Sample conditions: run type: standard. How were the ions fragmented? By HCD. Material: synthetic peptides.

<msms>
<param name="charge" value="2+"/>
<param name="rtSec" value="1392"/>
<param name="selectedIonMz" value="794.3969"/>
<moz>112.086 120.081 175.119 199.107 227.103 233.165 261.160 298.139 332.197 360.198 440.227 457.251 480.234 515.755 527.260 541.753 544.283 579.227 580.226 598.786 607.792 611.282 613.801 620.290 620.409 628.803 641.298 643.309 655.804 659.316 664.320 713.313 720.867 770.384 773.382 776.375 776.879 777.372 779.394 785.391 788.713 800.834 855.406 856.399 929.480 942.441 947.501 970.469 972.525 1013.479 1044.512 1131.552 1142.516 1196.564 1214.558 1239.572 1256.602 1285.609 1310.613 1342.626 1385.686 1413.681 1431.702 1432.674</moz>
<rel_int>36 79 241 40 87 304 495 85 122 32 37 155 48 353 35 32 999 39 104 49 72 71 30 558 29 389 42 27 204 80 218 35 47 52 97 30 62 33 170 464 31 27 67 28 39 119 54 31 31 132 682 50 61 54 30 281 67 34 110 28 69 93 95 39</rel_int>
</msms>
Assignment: FLAPEASGRDSPGGAR (prob. 0.99)
Mods: none
Error: -0.5 ppm
Intensity explained: 85%
Cleavages seen: 13 of 15
Measured neutral mass: 1586.779 Da
Order not fixed by the main ion series: P4-E5, S7-G8
Peak assignments: 175.119 = y(1) | 360.198 = y(4) | 457.251 = y(5) | 544.283 = y(6) | 659.316 = y(7) | 480.234 = y(10)^2 | 515.755 = y(11)^2 | 1256.602 = y(13) | 628.803 = y(13)^2 | 664.320 = y(14)^2 | 720.867 = y(15)^2 | 261.160 = b(2) | 332.197 = b(3) | 773.382 = b(8) | 929.480 = b(9) | 1044.512 = b(10) | 1131.552 = b(11) | 1285.609 = b(13) | 643.309 = b(13)^2 | 1342.626 = b(14) | 1413.681 = b(15) | 440.227 = y(5)-NH3 | 527.260 = y(6)-NH3 | 641.298 = y(7)-H2O | 855.406 = y(9)-NH3 | 942.441 = y(10)-NH3 | 1013.479 = y(11)-NH3 | 1142.516 = y(12)-NH3 | 1239.572 = y(13)-NH3 | 620.290 = y(13)-NH3^2 | 1310.613 = y(14)-NH3 | 655.804 = y(14)-NH3^2 | 233.165 = a(2) | 1385.686 = a(15) | 785.391 = parent-H2O^2 | 199.107 = internal-PE-CO | 227.103 = internal-PE | 298.139 = internal-APE | 112.086 = immonium R-NH3 | 120.081 = immonium F